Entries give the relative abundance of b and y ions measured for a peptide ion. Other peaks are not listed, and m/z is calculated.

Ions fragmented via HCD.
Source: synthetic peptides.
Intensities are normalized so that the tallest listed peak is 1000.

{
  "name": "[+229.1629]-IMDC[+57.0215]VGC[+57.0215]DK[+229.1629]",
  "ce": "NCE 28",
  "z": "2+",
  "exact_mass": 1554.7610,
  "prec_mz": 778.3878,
  "mz_values": [343.254, 376.276, 474.295, 491.303, 589.322, 651.333, 708.355, 749.352, 807.423, 848.421, 905.442, 967.454, 1065.473, 1082.481, 1180.500, 1213.521],
  "intensity_values": [500, 1000, 210, 80, 880, 60, 360, 190, 140, 150, 40, 430, 40, 130, 300, 250],
  "label": ["b1", "y1", "b2", "y2", "b3", "y3", "y4", "b4", "y5", "b5", "b6", "y6", "b7", "y7", "b8", "y8"]
}

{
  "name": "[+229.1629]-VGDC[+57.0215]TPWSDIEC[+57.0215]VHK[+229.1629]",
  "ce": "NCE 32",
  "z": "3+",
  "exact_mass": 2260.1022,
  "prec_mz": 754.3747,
  "mz_values": [257.171, 306.705, 329.239, 376.276, 386.260, 386.720, 451.242, 501.287, 507.784, 513.335, 565.297, 608.813, 612.403, 661.318, 701.853, 750.379, 762.365, 772.434, 800.903, 859.418, 880.919, 901.476, 943.424, 966.943, 1014.560, 1045.497, 1129.587, 1132.529, 1216.619, 1247.556, 1360.641, 1402.699, 1489.683, 1499.751, 1649.714, 1748.782],
  "intensity_values": [370, 90, 70, 530, 30, 240, 160, 210, 210, 950, 70, 100, 260, 120, 10, 190, 1000, 360, 10, 10, 40, 390, 60, 40, 80, 160, 100, 70, 130, 530, 70, 30, 120, 50, 50, 40],
  "label": ["y2 2+", "y3 2+", "b1", "y1", "b2", "y4 2+", "y5 2+", "b3", "y6 2+", "y2", "y7 2+", "y8 2+", "y3", "b4", "y9 2+", "y10 2+", "b5", "y4", "y11 2+", "b6", "y12 2+", "y5", "b14 2+", "y14 2+", "y6", "b7", "y7", "b8", "y8", "b9", "b10", "y9", "b11", "y10", "b12", "b13"]
}

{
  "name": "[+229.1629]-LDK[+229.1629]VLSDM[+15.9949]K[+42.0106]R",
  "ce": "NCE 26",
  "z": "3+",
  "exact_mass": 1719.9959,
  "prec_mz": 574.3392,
  "mz_values": [175.119, 343.254, 345.224, 408.273, 457.807, 458.281, 492.260, 514.349, 557.865, 615.379, 632.368, 688.897, 689.882, 694.319, 773.949, 807.403],
  "intensity_values": [110, 30, 20, 60, 190, 210, 310, 170, 70, 1000, 410, 50, 50, 50, 110, 40],
  "label": ["y1", "b1", "y2", "b3 2+", "b4 2+", "b2", "y3", "b5 2+", "b6 2+", "b7 2+", "y8 2+", "b8 2+", "y9 2+", "y5", "b9 2+", "y6"]
}

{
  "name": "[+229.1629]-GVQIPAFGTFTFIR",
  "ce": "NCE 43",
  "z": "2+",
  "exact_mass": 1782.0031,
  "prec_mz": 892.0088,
  "mz_values": [175.119, 287.192, 288.203, 386.260, 435.271, 514.319, 536.319, 627.403, 683.388, 724.456, 795.493, 841.457, 942.561, 988.525, 999.582, 1059.562, 1100.630, 1156.615, 1269.699, 1397.758],
  "intensity_values": [280, 390, 60, 520, 50, 1000, 20, 370, 20, 20, 100, 50, 40, 30, 20, 30, 20, 270, 30, 30],
  "label": ["y1", "b1", "y2", "b2", "y3", "b3", "y4", "b4", "y5", "b5", "b6", "y7", "b7", "y8", "b8", "y9", "b9", "y10", "y11", "y12"]
}

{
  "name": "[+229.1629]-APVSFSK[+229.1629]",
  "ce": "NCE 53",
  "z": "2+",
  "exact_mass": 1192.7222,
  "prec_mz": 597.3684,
  "mz_values": [301.207, 376.276, 398.260, 463.308, 497.328, 584.361, 610.376, 697.408, 796.477, 893.529],
  "intensity_values": [1000, 270, 190, 300, 90, 70, 90, 150, 30, 40],
  "label": ["b1", "y1", "b2", "y2", "b3", "b4", "y3", "y4", "y5", "y6"]
}

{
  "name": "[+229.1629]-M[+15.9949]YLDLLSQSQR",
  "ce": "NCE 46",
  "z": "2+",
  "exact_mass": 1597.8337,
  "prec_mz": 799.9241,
  "mz_values": [175.119, 303.178, 377.206, 390.210, 518.268, 540.269, 605.300, 653.353, 718.384, 768.380, 831.468, 881.464, 946.495, 1059.579, 1222.643],
  "intensity_values": [1000, 145, 101, 130, 101, 58, 101, 14, 87, 130, 609, 29, 87, 43, 72],
  "label": ["y1", "y2", "b1", "y3", "y4", "b2", "y5", "b3", "y6", "b4", "y7", "b5", "y8", "y9", "y10"]
}

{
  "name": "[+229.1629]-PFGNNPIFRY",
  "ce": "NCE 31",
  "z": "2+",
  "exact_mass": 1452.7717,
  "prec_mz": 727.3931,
  "mz_values": [338.182, 474.291, 531.313, 636.856, 645.356, 695.388, 759.399, 809.430, 856.451, 923.473, 969.536, 980.495, 1116.604, 1127.563],
  "intensity_values": [60, 180, 70, 530, 300, 240, 1000, 100, 70, 70, 400, 250, 190, 160],
  "label": ["y2", "b2", "b3", "b9 2+", "b4", "y5", "b5", "y6", "b6", "y7", "b7", "y8", "b8", "y9"]
}

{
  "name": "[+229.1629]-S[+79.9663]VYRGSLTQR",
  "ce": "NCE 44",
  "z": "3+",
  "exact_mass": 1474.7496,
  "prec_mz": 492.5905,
  "mz_values": [175.119, 303.178, 397.169, 404.225, 408.204, 409.236, 490.767, 517.309, 540.301, 604.341, 661.363],
  "intensity_values": [1000, 100, 110, 300, 30, 80, 90, 170, 80, 140, 510],
  "label": ["y1", "y2", "b1", "y3", "b4 2+", "y7 2+", "y8 2+", "y4", "y9 2+", "y5", "y6"]
}